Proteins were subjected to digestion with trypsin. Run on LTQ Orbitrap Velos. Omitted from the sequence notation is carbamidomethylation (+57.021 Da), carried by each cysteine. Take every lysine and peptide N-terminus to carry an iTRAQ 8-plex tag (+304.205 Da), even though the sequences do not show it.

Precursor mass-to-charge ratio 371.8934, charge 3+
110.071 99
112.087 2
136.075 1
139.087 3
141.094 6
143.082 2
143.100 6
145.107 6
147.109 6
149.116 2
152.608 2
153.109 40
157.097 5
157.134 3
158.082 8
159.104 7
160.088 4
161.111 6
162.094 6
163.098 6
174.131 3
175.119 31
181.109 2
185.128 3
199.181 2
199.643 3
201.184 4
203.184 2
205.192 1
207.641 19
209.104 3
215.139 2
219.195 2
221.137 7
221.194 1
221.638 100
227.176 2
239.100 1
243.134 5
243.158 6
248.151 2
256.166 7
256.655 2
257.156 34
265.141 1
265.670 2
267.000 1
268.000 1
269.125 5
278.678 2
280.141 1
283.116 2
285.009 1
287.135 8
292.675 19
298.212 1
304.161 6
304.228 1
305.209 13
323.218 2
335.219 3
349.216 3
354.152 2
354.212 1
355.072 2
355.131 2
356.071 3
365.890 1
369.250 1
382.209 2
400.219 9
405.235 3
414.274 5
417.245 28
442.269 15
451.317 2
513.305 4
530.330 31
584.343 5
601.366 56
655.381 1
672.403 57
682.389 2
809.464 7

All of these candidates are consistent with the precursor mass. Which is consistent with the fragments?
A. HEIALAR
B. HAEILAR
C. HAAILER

Result: C, HAAILER. Matched b and y ions by option: 4 for A, 7 for B and 14 for C.

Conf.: near certain, 99%
Peak identities: b1++ at 221.638 | immonium H at 110.071 | y6 at 672.403 | y5 at 601.366 | b2++ at 257.156 | y1 at 175.119 | y4 at 530.330 | y3 at 417.245 | b3++ at 292.675 | b1 at 442.269 | cleaved tag at 305.209 | y3-NH3 at 400.219 | y2-NH3 at 287.135 | AAI internal at 256.166 | y2 at 304.161 | LE internal at 243.134 | a1 at 414.274 | b3 at 584.343 | b2 at 513.305 | AI internal at 185.128 | AI-CO internal at 157.134 | b4++ at 349.216 | immonium R-NH3 at 112.087 | AA internal at 143.082 | IL-CO internal at 199.181 | IL internal at 227.176 | LE-CO internal at 215.139 | y4++ at 265.670 | b2-H2O++ at 248.151 | AAIL internal at 369.250 | parent-H2O+++ at 365.890 | y6-NH3 at 655.381 | AIL internal at 298.212